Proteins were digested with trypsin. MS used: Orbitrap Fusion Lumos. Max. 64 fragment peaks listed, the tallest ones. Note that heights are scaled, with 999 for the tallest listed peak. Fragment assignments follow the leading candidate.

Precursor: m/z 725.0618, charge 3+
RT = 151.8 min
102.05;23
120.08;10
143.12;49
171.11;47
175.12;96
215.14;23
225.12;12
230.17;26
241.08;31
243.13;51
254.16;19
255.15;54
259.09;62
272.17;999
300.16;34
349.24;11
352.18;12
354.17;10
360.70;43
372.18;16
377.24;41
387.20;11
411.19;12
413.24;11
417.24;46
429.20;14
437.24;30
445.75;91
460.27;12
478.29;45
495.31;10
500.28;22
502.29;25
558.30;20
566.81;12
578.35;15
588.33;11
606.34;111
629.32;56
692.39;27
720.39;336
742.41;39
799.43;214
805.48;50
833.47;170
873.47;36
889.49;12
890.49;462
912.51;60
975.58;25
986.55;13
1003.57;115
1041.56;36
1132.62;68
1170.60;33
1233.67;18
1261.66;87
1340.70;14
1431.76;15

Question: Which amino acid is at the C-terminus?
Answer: R = arginine.

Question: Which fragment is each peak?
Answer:
175.12 → y1+
272.17 → y2+
387.20 → y3+
500.28 → y4+
629.32 → y5+
742.41 → y6+
799.43 → y7+
912.51 → y8+
1041.56 → y9+
1170.60 → y10+
1340.70 → y12+
377.24 → b1+
478.29 → b2+
606.34 → b3+
720.39 → b4+
833.47 → b5+
890.49 → b6+
1003.57 → b7+
1132.62 → b8+
1261.66 → b9+
1431.76 → b11+
254.16 → y2-H2O+
255.15 → y2-NH3+
460.27 → b2-H2O+
588.33 → b3-H2O+
873.47 → b6-NH3+
986.55 → b7-NH3+
349.24 → a1+
578.35 → a3+
692.39 → a4+
805.48 → a5+
975.58 → a7+
1233.67 → a9+
143.12 → internal-LG-CO
171.11 → internal-LG
215.14 → internal-LE-CO
225.12 → internal-LE-H2O
241.08 → internal-EE-H2O
243.13 → internal-LE
259.09 → internal-EE
300.16 → internal-GLE
354.17 → internal-LEE-H2O
372.18 → internal-LEE
413.24 → internal-LGLE
429.20 → internal-GLEE
102.05 → immonium E
120.08 → immonium F
230.17 → cleaved tag

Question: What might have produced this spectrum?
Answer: [TMT6plex]-FTQNLGLEELGIELDPR, high, 99%

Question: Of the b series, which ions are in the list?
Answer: b1, b2, b3, b4, b5, b6, b7, b8, b9 and b11.

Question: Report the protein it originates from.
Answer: Dihydrolipoyl dehydrogenase (DLD, A0ABI7X6D9), residues 318 to 334.

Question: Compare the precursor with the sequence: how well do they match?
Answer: Theoretical m/z = 725.0616, thus error = +0.3 ppm.

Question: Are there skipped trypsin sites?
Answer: The peptide contains none.